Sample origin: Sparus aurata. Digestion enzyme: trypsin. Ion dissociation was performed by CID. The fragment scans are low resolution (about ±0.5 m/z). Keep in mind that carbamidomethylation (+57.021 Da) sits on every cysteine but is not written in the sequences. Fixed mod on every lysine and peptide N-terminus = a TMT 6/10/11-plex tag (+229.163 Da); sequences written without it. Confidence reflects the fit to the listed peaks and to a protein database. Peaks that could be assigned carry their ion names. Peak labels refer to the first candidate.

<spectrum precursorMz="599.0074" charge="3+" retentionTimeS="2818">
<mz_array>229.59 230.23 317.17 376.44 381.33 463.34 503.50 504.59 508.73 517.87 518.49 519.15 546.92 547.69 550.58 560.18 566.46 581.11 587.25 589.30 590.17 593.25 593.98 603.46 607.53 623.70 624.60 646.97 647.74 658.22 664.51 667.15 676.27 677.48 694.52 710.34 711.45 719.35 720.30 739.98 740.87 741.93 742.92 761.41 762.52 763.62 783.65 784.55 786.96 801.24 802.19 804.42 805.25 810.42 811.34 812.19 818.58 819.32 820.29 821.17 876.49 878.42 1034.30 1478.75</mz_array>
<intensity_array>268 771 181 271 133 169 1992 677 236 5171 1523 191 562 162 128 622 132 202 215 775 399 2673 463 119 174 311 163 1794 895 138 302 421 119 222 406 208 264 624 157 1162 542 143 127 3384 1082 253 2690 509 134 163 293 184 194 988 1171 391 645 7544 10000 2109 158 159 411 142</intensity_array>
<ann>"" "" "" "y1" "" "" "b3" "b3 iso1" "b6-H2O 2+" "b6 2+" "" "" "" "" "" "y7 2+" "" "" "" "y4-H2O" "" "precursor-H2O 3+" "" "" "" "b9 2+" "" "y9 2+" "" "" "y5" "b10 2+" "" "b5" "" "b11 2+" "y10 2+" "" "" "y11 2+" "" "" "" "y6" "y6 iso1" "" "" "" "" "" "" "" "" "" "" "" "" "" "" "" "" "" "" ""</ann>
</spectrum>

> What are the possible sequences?
SGESSKPGGSSK
Certainty: 99%

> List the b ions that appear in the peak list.
b3, b5, b6, b9, b10 and b11.

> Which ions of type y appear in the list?
y1, y5, y6, y7, y9, y10 and y11.

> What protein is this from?
Activated RNA polymerase II transcriptional coactivator p15 (sub1, A0A671VHP8), residues 110 to 121.